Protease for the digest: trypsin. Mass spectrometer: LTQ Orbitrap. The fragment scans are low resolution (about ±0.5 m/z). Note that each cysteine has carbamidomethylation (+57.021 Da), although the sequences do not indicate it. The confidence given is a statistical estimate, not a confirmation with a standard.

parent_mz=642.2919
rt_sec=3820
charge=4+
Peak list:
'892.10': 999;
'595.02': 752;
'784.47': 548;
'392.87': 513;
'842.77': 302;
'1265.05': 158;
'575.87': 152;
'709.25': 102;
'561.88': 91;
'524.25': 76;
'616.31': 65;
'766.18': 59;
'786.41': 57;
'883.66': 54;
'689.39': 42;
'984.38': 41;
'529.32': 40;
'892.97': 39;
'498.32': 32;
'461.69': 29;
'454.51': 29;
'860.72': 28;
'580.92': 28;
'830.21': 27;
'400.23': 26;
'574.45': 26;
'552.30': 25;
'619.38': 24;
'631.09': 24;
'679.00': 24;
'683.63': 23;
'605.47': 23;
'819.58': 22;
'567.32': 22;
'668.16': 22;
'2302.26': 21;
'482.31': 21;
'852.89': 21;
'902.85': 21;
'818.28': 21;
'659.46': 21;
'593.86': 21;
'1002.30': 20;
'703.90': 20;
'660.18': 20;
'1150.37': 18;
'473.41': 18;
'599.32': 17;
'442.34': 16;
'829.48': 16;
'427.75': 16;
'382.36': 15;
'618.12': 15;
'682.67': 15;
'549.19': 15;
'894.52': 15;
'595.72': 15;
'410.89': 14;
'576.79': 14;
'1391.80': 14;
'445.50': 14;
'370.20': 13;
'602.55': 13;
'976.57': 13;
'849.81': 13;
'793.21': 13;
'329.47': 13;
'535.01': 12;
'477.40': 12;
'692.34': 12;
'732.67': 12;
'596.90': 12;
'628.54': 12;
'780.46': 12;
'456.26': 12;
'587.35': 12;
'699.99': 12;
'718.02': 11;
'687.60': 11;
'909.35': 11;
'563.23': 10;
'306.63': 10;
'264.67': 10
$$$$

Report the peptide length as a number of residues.
Peptide length = 21 residues.

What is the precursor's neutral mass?
2565.138 Da [(m/z − 1.00728) × 4].

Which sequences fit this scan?
CRNPAYCDIPCYLVPASPCPR
Confidence in the match: 0.99

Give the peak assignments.
529.32 → y4
616.31 → y5
784.47 → y7
392.87 → y7(2+)
883.66 → y8
709.25 → y12(2+)
902.85 → y15(2+)
984.38 → y16(2+)
461.69 → b7(2+)
575.87 → b9(2+)
842.77 → b13(2+)
892.10 → b14(2+)

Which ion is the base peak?
The peak at m/z 892.10 belongs to b14(2+), i.e. the first 14 residues (CRNPAYCDIPCYLV), charge 2+.

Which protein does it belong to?
Spider venom protein (NPIL_327891, A0A8X6UUP1), residues 27 to 47.

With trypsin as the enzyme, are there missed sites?
Yes: after R2 (1 in all).